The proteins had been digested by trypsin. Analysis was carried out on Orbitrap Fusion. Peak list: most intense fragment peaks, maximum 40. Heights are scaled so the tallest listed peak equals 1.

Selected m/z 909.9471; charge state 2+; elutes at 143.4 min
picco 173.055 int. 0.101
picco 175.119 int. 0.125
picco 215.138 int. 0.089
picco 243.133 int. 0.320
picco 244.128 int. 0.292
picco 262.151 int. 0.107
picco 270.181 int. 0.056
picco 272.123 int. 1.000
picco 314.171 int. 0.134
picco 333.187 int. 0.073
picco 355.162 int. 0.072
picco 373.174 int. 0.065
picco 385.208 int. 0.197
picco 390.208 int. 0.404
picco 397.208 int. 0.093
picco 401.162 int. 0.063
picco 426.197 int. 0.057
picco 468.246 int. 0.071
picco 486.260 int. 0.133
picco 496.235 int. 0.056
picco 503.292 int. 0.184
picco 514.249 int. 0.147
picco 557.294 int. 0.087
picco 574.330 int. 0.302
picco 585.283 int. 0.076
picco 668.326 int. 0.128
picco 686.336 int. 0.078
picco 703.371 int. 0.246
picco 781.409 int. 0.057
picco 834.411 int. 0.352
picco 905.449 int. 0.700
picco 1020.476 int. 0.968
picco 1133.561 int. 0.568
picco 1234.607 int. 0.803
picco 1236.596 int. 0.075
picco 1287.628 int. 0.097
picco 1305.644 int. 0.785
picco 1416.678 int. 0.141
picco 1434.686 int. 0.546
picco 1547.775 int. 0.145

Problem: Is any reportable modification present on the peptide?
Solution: None to report.

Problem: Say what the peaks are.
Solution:
- 175.119: y1
- 262.151: y2
- 333.187: y3
- 390.208: y4
- 503.292: y5
- 574.330: y6
- 703.371: y7
- 834.411: y8
- 905.449: y9
- 1020.476: y10
- 1133.561: y11
- 1234.607: y12
- 1305.644: y13
- 1434.686: y14
- 1547.775: y15
- 173.055: b2
- 272.123: b3
- 385.208: b4
- 514.249: b5
- 585.283: b6
- 686.336: b7
- 1287.628: y13-H2O
- 1416.678: y14-H2O
- 496.235: b5-H2O
- 668.326: b7-H2O
- 781.409: b8-H2O
- 244.128: a3
- 557.294: a6
- 215.138: internal TL
- 243.133: internal LE
- 270.181: internal GVL
- 314.171: internal LEA

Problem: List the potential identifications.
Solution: {"DGVLEATLDAMEALGASR": "99%"}

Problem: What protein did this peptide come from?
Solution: Purine nucleoside phosphorylase (SPO0906, Q5LUZ6, Ruegeria pomeroyi), residues 132 to 149.

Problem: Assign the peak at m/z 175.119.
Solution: Identity of m/z 175.119: y1 - the last residue (R), charge 1+.